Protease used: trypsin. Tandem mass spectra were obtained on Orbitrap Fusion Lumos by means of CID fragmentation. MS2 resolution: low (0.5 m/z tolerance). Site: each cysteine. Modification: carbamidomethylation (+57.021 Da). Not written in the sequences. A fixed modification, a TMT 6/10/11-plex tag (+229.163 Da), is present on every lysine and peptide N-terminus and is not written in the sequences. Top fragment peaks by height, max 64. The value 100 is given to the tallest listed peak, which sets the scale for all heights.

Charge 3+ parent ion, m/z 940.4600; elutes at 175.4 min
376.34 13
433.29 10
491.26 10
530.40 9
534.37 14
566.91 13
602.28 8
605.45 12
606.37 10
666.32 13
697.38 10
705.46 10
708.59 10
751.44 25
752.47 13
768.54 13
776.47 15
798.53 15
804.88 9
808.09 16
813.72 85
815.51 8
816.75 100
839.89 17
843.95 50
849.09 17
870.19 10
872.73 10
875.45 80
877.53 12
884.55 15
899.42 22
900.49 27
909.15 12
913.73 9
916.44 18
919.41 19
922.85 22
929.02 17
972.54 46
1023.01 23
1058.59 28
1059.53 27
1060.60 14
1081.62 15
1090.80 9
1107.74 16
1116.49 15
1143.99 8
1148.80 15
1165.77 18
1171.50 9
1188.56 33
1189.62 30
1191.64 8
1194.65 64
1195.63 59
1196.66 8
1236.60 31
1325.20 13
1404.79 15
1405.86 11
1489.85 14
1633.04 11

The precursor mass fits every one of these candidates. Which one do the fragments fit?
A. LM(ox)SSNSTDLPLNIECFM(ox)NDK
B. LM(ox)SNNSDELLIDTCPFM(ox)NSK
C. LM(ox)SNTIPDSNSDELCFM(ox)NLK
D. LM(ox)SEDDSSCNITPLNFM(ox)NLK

Candidate A, LM(ox)SSNSTDLPLNIECFM(ox)NDK. b and y ions matched: 15 for A, 2 for B, 6 for C and 4 for D.

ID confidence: 99%
Peak annotations:
- 376.34: y1
- 491.26: y2
- 605.45: y3
- 899.42: y5
- 530.40: y6 2+
- 1188.56: y7
- 708.59: y9 2+
- 813.72: y11 2+
- 870.19: y12 2+
- 1165.77: y18 2+
- 1081.62: b8
- 1194.65: b9
- 1404.79: b11
- 816.75: b13 2+
- 1171.50: y7-NH3
- 1189.62: y7 M+1
- 1195.63: b9 M+1
- 1405.86: b11 M+1